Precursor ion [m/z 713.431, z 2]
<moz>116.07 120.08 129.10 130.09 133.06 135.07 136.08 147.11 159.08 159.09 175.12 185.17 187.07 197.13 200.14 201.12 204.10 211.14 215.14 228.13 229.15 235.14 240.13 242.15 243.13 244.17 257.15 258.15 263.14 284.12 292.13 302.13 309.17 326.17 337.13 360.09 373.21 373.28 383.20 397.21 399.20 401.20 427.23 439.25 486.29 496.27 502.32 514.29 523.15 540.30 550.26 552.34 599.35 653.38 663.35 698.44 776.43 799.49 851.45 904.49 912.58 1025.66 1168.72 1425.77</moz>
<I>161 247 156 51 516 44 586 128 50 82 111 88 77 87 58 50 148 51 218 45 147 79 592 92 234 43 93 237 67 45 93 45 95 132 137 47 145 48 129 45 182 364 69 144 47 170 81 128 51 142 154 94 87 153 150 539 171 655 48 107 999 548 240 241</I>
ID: GTVE[Methyl]IITPVELIK, 0.90
PTMs: methylation on E4; Molecular formula: C66H116N14O20; Monoisotopic mass: 1424.8490 Da; Explained intensity: 59%; Backbone bonds with an ion: 9 of 12; Precursor neutral mass: 1424.847 Da
Peak annotations:
| m/z | ion |
|---|---|
| 129.10 | y1-H2O |
| 130.09 | y1-NH3 |
| 147.11 | y1 |
| 159.08 | b2 |
| 197.13 | internal PV |
| 201.12 | internal TV |
| 215.14 | internal IT |
| 229.15 | internal E[Methyl]I-CO |
| 240.13 | b3-H2O |
| 243.13 | internal VE[Methyl] |
| 257.15 | internal E[Methyl]I |
| 258.15 | b3 |
| 326.17 | internal PVE |
| 373.21 | a4 |
| 373.28 | y3 |
| 383.20 | b4-H2O |
| 401.20 | b4 |
| 439.25 | internal PVEL |
| 486.29 | a5 |
| 496.27 | b5-H2O |
| 502.32 | y4 |
| 514.29 | b5 |
| 552.34 | internal PVELI |
| 698.44 | y6 |
| 799.49 | y7 |
| 912.58 | y8 |
| 1025.66 | y9 |
| 1168.72 | y10 |

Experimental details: The sample was sourced from Arabidopsis thaliana. Recorded for this sample: strain: Col-0; material: root; treatment: biotin 150 µM, 1 h; extract: streptavidin pull-down of biotinylated proteins. Digestion of the proteins employed trypsin. The instrument was Q Exactive HF. Fragments with a clear isotope pattern were recalculated as singly charged ions.